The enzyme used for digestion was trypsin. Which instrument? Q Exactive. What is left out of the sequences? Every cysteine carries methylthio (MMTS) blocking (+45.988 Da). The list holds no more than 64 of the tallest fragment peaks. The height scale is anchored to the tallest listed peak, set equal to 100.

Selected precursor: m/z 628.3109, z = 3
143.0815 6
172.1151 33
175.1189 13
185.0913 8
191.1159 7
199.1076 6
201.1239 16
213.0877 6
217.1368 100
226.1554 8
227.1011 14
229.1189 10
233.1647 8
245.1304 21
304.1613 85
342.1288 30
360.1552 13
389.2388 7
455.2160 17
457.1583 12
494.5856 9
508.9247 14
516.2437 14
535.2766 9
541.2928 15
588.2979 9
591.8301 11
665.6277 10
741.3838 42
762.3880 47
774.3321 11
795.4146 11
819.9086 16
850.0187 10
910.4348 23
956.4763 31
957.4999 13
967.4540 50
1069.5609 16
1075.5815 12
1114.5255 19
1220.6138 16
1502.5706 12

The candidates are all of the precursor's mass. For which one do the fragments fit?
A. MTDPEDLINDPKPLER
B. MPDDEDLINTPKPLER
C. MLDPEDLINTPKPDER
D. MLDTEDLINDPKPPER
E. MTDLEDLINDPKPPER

C, MLDPEDLINTPKPDER.

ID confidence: 99%
Peak identities: 175.1189 y1; 185.0913 int. DP-CO; 199.1076 int. TP; 201.1239 int. LD-CO; 213.0877 int. DP; 217.1368 a2; 226.1554 int. PK; 227.1011 int. PE; 229.1189 int. LD; 245.1304 b2; 304.1613 y2; 342.1288 int. DPE; 360.1552 b3; 455.2160 int. LDPE; 457.1583 int. DPED; 516.2437 y4; 535.2766 y9^2; 591.8301 y10^2; 741.3838 y6; 762.3880 y13^2; 819.9086 y14^2; 956.4763 y8; 1069.5609 y9